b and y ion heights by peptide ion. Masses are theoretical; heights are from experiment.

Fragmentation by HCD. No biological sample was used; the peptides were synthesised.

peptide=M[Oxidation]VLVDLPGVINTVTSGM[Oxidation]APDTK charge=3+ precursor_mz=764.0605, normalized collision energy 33
923.414 | 1000 y9 / 360.195 | 654 b3 / 460.240 | 625 y4 / 247.111 | 552 b2 / 822.366 | 346 y8 / 687.375 | 337 b6 / 940.517 | 334 b9 / 735.334 | 287 y7 /
248.160 | 267 y2 / 1022.482 | 244 y10 / 574.291 | 240 b5 / 841.449 | 224 b8 / 531.277 | 211 y5 / 1237.573 | 191 y12 / 459.264 | 164 b4 / 147.113 | 159 y1 /
1053.601 | 99 b10 / 1123.530 | 99 y11 / 678.313 | 57 y6 / 1350.657 | 43 y13 / 1603.800 | 38 y16 / 802.403 | 29 y16(2+)

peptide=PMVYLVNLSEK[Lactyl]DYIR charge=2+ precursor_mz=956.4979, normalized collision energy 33
229.101 | 1000 b2 / 328.169 | 710 b3 / 1209.611 | 513 y9 / 982.484 | 334 y7 / 1308.679 | 334 y10 / 491.232 | 287 b4 / 451.266 | 286 y3 / 175.119 | 242 y1 /
1421.763 | 213 y11 / 1095.568 | 192 y8 / 604.316 | 145 b5 / 1584.827 | 129 y12 / 766.409 | 112 y5 / 605.309 | 108 y9(2+) / 895.452 | 100 y6 / 566.293 | 59 y4 /
288.203 | 49 y2 / 703.385 | 43 b6 / 1683.895 | 30 y13 / 817.428 | 25 b7 / 548.288 | 19 y8(2+)

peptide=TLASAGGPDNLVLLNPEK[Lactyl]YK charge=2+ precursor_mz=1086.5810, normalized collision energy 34
736.388 | 1000 y5 / 1076.599 | 756 y8 / 215.139 | 729 b2 / 850.430 | 456 y6 / 510.292 | 384 y3 / 1175.667 | 357 y9 / 963.515 | 300 y7 / 310.176 | 298 y2 /
286.176 | 200 b3 / 147.113 | 151 y1

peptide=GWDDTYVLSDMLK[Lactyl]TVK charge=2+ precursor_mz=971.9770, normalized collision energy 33
1106.613 | 1000 y9 / 993.529 | 759 y8 / 244.108 | 624 b2 / 547.345 | 592 y4 / 147.113 | 568 y1 / 1205.681 | 503 y10 / 1368.744 | 363 y11 / 347.229 | 360 y3 /
906.496 | 268 y7 / 246.181 | 260 y2 / 791.470 | 218 y6 / 359.135 | 166 b3 / 474.162 | 163 b4 / 660.429 | 154 y5 / 575.210 | 139 b5 / 738.273 | 73 b6 /
837.341 | 68 b7

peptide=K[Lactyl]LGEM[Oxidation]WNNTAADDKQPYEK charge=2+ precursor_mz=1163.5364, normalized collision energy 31
1164.553 | 1000 y10 / 536.271 | 560 y4 / 500.271 | 142 b4 / 1006.936 | 99 y17(2+) / 647.307 | 78 b5 / 792.425 | 77 y6 / 1265.601 | 75 y11 / 1093.516 | 73 y9 /
371.229 | 67 b3 / 1063.478 | 61 y18(2+) / 907.452 | 59 y7 / 276.155 | 58 y2 / 1679.766 | 57 y14 / 1379.644 | 52 y12 / 1022.479 | 49 y8 / 1419.621 | 38 b12 /
664.330 | 34 y5 / 1662.743 | 34 b14 / 947.429 | 33 b7 / 439.219 | 28 y3 / 314.207 | 27 b2 / 1090.484 | 20 b18(2+) / 1493.687 | 19 y13 / 1790.801 | 15 b15 /
1061.472 | 8 b8 / 147.113 | 7 y1 / 710.314 | 6 b12(2+) / 1233.557 | 5 b10 / 840.387 | 4 y14(2+)

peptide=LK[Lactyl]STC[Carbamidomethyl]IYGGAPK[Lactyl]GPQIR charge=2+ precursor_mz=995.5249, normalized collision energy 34
1215.648 | 1000 y11 / 175.119 | 985 y1 / 314.207 | 824 b2 / 867.505 | 785 y7 / 1052.585 | 605 y10 / 570.336 | 361 y5 / 1328.732 | 319 y12 / 995.563 | 261 y9 /
401.239 | 213 b3

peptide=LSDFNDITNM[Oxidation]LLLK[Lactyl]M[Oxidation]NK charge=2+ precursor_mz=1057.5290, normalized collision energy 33
608.307 | 1000 y4 / 408.191 | 931 y3 / 721.391 | 843 y5 / 316.150 | 627 b3 / 261.156 | 477 y2 / 834.475 | 447 y6 / 1309.685 | 326 y10 / 692.289 | 293 b6 /
947.559 | 273 y7 / 201.123 | 245 b2 / 1208.638 | 233 y9 / 147.113 | 216 y1 / 1094.595 | 163 y8 / 577.262 | 127 b5 / 805.373 | 78 b7 / 463.219 | 69 b4

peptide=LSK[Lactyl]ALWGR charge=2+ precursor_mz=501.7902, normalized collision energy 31
602.341 | 1000 y5 / 889.489 | 541 y7 / 531.304 | 531 y4 / 418.220 | 453 y3 / 802.457 | 422 y6 / 232.140 | 281 y2 / 401.732 | 220 y6(2+) / 201.123 | 181 b2 /
175.119 | 127 y1 / 445.248 | 111 y7(2+) / 472.277 | 106 b4 / 401.239 | 97 b3 / 293.184 | 25 b5(2+) / 771.440 | 10 b6 / 585.361 | 10 b5 / 828.461 | 1 b7

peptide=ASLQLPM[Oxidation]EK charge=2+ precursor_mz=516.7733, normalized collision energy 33
147.113 | 1000 y1 / 520.244 | 497 y4 / 633.328 | 248 y5 / 159.076 | 181 b2 / 761.386 | 132 y6 / 874.470 | 86 y7 / 272.160 | 39 b3 / 260.625 | 31 y4(2+) /
276.155 | 24 y2 / 400.219 | 21 b4 / 423.191 | 16 y3 / 437.739 | 16 y7(2+)